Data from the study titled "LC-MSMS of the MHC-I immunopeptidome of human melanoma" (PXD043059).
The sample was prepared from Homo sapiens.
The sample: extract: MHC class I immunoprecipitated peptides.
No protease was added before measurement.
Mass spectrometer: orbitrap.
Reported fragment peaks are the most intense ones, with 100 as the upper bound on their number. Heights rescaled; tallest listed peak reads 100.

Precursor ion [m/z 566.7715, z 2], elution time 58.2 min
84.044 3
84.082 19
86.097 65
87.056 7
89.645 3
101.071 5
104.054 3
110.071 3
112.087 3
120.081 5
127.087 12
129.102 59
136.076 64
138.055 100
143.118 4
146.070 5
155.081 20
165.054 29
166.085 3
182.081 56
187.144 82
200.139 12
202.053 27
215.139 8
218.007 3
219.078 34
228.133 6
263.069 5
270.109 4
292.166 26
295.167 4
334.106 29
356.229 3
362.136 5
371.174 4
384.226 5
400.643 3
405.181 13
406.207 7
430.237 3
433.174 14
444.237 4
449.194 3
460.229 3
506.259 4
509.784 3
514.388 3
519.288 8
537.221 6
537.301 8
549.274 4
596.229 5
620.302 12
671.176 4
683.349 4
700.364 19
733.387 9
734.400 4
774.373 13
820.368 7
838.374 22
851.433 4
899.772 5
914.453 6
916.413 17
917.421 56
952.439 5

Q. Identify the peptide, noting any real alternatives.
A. AM(ox)DVYKNLY 0.99

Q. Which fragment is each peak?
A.
Imm-L/I: 86.097
Imm-Y: 136.076
y1: 182.081
b2: 219.078
b3: 334.106
b7: 838.374
b2-CH4SO: 155.081
y5: 700.364
Imm-K-NH3: 84.082
b4: 433.174
b7-CH4SO: 774.373
a4: 405.181
y4-H2O: 519.288
y4: 537.301
Imm-N: 87.056
int YKN: 406.207
b7-H2O: 820.368
y7: 914.453
b5: 596.229
int M(ox)DV: 362.136
y2: 295.167
b3-CH4SO: 270.109
int DVYK: 506.259
int KNL: 356.229
Imm-M: 104.054

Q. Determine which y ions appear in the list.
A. y1, y2, y4, y5 and y7.

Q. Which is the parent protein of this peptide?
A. Eukaryotic translation initiation factor 3 subunit E (EIF3E, P60228), residues 54 to 62.